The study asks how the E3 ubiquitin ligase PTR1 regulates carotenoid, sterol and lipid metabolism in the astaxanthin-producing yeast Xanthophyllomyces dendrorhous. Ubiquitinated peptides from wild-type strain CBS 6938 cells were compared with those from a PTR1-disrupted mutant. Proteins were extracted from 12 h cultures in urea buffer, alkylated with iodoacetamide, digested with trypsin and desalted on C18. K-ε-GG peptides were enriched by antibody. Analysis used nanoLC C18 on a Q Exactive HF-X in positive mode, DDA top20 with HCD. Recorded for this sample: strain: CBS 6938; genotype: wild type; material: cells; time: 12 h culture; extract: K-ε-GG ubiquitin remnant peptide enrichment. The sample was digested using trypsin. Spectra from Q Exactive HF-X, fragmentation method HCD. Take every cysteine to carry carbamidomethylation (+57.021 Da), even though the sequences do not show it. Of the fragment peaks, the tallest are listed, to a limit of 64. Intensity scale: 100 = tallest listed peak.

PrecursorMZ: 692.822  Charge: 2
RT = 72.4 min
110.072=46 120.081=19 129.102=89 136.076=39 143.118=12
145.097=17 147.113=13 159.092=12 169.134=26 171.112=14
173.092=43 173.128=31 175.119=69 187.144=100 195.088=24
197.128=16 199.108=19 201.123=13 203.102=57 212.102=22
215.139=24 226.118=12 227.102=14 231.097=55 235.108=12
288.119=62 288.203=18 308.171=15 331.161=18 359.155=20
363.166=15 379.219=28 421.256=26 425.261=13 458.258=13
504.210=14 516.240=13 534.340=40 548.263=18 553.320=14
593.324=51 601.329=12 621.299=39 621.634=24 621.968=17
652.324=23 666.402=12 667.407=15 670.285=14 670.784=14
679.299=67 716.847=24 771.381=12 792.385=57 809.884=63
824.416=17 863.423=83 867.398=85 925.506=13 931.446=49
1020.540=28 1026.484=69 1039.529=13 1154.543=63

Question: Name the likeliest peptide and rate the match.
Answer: TEGAYAIMNQMR
Conf.: confident, 99%
Other candidates: none close

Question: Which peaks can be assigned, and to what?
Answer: 136.08 is imm(Y), 175.12 is y1, 203.10 is a2, 231.10 is b2, 288.12 is b3, 331.16 is a4, 359.16 is b4, 363.17 is int. GAYA, 504.21 is b5-H2O, 548.26 is y4, 679.30 is y5, 792.39 is y6, 863.42 is y7, 1026.48 is y8, 1154.54 is y10
Likely co-fragmented peptide: HGLLLPNSTTDQELQHLR (3+, m/z 691.37): 195.09 is b2, 288.20 is y2, 308.17 is b3, 421.26 is b4, 425.26 is y3, 534.34 is b5, 553.32 is y4, 666.40 is y5